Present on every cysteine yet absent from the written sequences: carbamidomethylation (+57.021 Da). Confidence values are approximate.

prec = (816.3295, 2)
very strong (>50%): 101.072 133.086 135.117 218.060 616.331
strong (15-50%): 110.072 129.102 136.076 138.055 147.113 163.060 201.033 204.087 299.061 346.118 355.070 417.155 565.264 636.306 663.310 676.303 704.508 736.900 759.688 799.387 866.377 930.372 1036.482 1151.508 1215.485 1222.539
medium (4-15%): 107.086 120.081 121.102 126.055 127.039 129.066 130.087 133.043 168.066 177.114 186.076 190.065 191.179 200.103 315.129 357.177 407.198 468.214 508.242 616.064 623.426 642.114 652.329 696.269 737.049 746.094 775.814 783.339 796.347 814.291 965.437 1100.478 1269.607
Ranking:
* GCQADAVM(ox)M(ox)AGTMEK, 99%
Modifications: oxidation on M8 and oxidation on M9
Chemical formula: C62H106N18O25S4
Calculated mass: 1630.6459 Da
Matched intensity: 45%
Bonds covered: 11 of 14
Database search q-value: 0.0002
From protein: Metacaspase (Tb11.02.0730, Q386I9)
Measured neutral mass: 1630.644 Da
Order not fixed by the main ion series: G1-C2, A6-V7, M13-E14
Annotated peaks: [(101.072, "imm Q"), (218.060, "b2"), (1151.508, "y11-CH4SO"), (147.113, "y1"), (866.377, "y8-CH4SO"), (930.372, "y8"), (129.102, "y1-H2O"), (346.118, "b3"), (565.264, "y5"), (636.306, "y6"), (1036.482, "y10-CH4SO"), (1222.539, "y12-CH4SO"), (417.155, "b4"), (130.087, "y1-NH3"), (965.437, "y9-CH4SO"), (1100.478, "y10"), (315.129, "internal-QAD"), (407.198, "y3"), (190.065, "a2"), (783.339, "y7"), (357.177, "internal-ADAV"), (133.043, "imm C(cam)"), (508.242, "y4")]

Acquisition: Source species: Trypanosoma brucei. The sample: material: cells; time: bloodstream form. The peptides result from digestion with trypsin. Instrument | Q Exactive. The software merged each recognised isotope cluster into one peak at charge 1.